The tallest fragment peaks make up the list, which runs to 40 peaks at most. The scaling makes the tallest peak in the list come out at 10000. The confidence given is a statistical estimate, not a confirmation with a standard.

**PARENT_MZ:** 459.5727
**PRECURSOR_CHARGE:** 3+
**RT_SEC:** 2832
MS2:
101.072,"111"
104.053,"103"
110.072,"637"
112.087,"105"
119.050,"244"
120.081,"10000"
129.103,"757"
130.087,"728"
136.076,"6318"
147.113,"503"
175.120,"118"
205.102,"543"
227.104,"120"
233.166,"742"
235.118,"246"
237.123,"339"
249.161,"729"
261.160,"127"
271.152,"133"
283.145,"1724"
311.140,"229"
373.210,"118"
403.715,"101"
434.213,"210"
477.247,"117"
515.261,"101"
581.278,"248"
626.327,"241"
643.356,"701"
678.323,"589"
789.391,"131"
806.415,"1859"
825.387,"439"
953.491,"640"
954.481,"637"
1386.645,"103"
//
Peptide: FYLFYNRPEK (0.75); else FYIFYNRPEK (0.25)
Assigned peaks (top candidate): 147.113 [y1], 373.210 [y3], 643.356 [y5], 806.415 [y6], 403.715 [y6^2], 953.491 [y7], 477.247 [y7^2], 311.140 [b2], 129.103 [y1-18], 130.087 [y1-17], 626.327 [y5-17], 789.391 [y6-17], 283.145 [a2], 227.104 [internal PE], 233.166 [internal LF-28], 261.160 [internal LF], 271.152 [internal NR], 434.213 [internal YNR], 112.087 [immonium R-17], 120.081 [immonium F], 136.076 [immonium Y]

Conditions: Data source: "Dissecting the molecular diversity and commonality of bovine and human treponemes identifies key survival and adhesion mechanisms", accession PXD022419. Comparative genomics of bovine digital dermatitis treponemes, human treponemes and a bovine gastrointestinal treponeme, supported by shotgun proteomics of the sequenced strains grown in routine culture. Proteomes were used to confirm expression of genes unique to bovine strains, such as the phosphate utilisation cluster and the mannuronic acid sugar pathway. Proteolysis: trypsin. For these measurements the instrument was Q Exactive.